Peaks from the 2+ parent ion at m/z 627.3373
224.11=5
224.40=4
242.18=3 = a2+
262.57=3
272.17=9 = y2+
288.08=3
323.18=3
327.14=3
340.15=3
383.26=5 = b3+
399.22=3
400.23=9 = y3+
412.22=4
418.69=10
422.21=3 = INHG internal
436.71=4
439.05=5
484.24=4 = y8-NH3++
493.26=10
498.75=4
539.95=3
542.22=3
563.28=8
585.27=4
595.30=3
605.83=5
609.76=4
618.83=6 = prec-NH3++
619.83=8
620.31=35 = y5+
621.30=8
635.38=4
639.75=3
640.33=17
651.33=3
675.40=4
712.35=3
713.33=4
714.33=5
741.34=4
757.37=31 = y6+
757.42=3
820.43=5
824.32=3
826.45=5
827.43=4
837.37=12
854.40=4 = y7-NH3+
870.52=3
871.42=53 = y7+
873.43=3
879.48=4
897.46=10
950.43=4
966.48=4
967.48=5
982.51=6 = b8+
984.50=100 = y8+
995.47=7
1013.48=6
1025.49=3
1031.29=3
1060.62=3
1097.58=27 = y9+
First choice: (+57.02)-VIINHGYQPR (high)
Molecular formula: C56H88N18O15 | Theoretical neutral mass: 1252.6677 Da | Share of listed intensity explained: 55% | Bond coverage: 7 of 9 | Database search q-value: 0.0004 | Protein match: Probable threonine protease PRSS50 (Prss50, Q8BLH5) | Location: 240-249 | Observed mass: 1252.660 Da

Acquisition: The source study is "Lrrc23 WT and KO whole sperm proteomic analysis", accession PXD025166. organism=Mus musculus. Experimental condition: material: sperm; genotype: wild type; extract: urea lysate, trypsin digest. Protein digestion was performed with trypsin. Measurements were performed with timsTOF Pro as the instrument.